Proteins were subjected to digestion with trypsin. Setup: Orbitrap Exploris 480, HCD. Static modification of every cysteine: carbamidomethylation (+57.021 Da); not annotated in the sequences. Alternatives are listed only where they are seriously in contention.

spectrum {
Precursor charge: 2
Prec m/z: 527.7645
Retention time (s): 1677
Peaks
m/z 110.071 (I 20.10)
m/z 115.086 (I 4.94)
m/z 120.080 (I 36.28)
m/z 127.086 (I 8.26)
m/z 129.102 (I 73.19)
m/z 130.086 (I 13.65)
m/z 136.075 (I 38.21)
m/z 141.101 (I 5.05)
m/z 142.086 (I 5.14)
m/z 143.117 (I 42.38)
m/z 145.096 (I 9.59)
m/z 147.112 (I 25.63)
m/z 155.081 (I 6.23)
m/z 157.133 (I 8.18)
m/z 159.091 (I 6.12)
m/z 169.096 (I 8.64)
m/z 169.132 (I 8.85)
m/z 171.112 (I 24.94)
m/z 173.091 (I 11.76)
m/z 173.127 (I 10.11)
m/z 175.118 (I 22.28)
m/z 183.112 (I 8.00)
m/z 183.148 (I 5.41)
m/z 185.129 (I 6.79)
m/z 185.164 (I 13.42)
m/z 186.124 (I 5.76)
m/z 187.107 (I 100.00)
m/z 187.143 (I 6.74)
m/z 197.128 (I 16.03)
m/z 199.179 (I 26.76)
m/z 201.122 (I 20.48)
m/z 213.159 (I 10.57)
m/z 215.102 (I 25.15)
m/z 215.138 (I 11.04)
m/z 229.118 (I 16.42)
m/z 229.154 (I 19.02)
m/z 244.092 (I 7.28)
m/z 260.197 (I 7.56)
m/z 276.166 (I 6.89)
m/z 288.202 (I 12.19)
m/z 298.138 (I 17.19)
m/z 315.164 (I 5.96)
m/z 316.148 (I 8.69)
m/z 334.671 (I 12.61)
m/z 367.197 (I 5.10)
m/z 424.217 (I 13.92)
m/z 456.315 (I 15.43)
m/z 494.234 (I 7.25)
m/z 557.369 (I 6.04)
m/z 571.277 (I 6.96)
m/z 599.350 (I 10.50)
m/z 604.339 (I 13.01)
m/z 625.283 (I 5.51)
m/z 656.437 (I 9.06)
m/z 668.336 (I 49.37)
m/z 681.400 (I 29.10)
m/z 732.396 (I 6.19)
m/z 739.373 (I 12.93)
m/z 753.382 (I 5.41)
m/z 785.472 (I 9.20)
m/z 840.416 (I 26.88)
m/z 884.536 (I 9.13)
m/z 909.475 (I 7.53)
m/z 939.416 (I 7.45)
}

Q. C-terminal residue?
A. Lysine, K.

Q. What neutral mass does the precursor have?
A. In daltons, 1053.514, from (m/z − 1.00728) × 2.

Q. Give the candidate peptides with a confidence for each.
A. DVTAPFGGYK, probability 0.99

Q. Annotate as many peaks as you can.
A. F immonium (120.080) | y1-H2O+ (129.102) | y1-NH3+ (130.086) | Y immonium (136.075) | y1+ (147.112) | a2+ (187.107) | b2+ (215.102) | b3-H2O+ (298.138) | b3+ (316.148) | y6++ (334.671) | y3+ (367.197) | y4+ (424.217) | y5+ (571.277) | y6+ (668.336) | y7+ (739.373) | y8+ (840.416)

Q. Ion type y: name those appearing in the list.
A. y1, y3, y4, y5, y6, y7 and y8.

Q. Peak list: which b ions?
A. b2 and b3.